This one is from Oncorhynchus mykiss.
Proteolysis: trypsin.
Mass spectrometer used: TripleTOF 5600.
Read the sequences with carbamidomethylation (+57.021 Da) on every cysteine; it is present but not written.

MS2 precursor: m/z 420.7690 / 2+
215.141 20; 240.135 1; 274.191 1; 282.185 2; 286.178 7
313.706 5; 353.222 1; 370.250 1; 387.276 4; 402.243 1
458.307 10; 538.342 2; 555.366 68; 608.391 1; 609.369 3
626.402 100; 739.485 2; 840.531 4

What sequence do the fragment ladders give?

The precursor appears at m/z 420.7690 with charge 2+; its neutral mass is 839.523 Da.

y series, C-terminal residue first, counted from water plus a proton (19.018):
y2 274.191: +255.173 = a gap that could be R + V
y3 387.276: +113.085 = L/I
y4 458.307: +71.031 = A
y5 555.366: +97.059 = P
y6 626.402: +71.036 = A
y7 739.485: +113.083 = L/I
Last y -> MH+ (whole peptide): 101.05 = T

b series, N-terminal end first, starting from the mass of a proton (1.007):
b2 215.141: +214.134 = a gap that could be L/I + T
b3 286.178: +71.037 = A

Result: TLAPAL<gap 255.173>, incomplete where a mass is shown. Read L as L or I.

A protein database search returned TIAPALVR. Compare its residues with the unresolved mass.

- VR: calculated 255.170, observed 255.173
Total: 839.523 Da calculated, 839.523 Da from the precursor.

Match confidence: 0.99
Annotation: 274.191 = y2; 387.276 = y3; 458.307 = y4; 555.366 = y5; 626.402 = y6; 313.706 = y6++; 739.485 = y7; 370.250 = y7++; 215.141 = b2; 286.178 = b3; 538.342 = y5-NH3; 609.369 = y6-NH3; 240.135 = int(APA); 282.185 = int(IAP); 353.222 = int(IAPA)